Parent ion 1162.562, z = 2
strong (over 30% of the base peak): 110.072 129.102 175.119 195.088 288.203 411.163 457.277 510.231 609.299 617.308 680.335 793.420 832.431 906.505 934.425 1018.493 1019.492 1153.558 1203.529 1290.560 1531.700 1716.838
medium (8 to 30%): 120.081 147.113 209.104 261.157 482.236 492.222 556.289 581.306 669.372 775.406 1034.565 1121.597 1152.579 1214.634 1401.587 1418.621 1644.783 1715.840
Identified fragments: 147.113 [y1]; 261.157 [y2]; 457.277 [y4]; 617.308 [y5]; 934.425 [y7]; 1203.529 [y10]; 1290.560 [y11]; 1418.621 [y12]; 1531.700 [y13]; 1644.783 [y14]; 1715.840 [y15]; 195.088 [b2]; 411.163 [b4]; 510.231 [b5]; 609.299 [b6]; 680.335 [b7]; 793.420 [b8]; 906.505 [b9]; 1034.565 [b10]; 1121.597 [b11]; 129.102 [y1-H2O]; 1401.587 [y12-NH3]; 492.222 [b5-H2O]; 775.406 [b8-H2O]; 482.236 [a5]; 581.306 [a6]; 1153.558 [prec-H2O^2]; 110.072 [imm H]; 1716.838 [y15 M+1]
Peptide: GHSEVVAILQSPGDWMC[Carbamidomethyl]PVNK
Confidence: confident
Modified residues: carbamidomethylation on C17; Explained intensity: 76%; From protein: E3 ubiquitin-protein ligase HECTD1 (HECTD1, Q9ULT8); Taxon: Homo sapiens; Neutral mass: 2323.109 Da

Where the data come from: Organism of origin: Homo sapiens. Recorded for this sample: material: bladder tissue; method: LC-MS/MS, Q Exactive HF. enzyme=trypsin. The method of fragmentation was HCD.